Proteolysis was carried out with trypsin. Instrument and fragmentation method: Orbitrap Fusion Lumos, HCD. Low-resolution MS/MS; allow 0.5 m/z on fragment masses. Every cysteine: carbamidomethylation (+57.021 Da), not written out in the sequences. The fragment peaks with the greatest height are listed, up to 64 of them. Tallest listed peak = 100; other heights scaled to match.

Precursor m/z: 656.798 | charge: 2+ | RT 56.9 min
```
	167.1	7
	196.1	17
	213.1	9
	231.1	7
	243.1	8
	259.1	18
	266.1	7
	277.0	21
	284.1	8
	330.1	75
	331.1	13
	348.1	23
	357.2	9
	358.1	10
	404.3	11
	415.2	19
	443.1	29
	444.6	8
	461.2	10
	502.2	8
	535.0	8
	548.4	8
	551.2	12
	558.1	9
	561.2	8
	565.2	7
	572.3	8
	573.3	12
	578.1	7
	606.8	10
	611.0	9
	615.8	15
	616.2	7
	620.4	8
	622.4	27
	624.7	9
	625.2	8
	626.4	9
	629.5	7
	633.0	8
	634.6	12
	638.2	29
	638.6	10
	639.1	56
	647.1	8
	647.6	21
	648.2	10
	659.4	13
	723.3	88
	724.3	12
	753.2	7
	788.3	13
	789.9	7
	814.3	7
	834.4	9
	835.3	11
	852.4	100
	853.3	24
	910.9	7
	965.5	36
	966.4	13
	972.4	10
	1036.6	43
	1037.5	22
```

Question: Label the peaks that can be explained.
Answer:
ion	m/z
b2-H2O	259.1
b2	277.0
b3-H2O	330.1
b3	348.1
y3	404.3
b4-H2O	443.1
b4	461.2
y4	551.2
b5-H2O	572.3
y5	622.4
y6	723.3
y6 iso1	724.3
y7-H2O	834.4
y7-NH3	835.3
y7	852.4
y7 iso1	853.3
y8	965.5
y8 iso1	966.4
y9	1036.6
y9 iso1	1037.5

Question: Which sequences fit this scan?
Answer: EM(+15.99)ALETAM(+15.99)TQR, probability 99%

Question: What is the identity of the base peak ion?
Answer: m/z 852.4 is identified as y7, representing the last 7 residues (ETAMTQR), charge 1+.

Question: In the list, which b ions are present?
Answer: b2, b3 and b4.

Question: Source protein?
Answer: Tyrosine-protein phosphatase non-receptor type 13 (Ptpn13, Q64512), residues 514 to 524.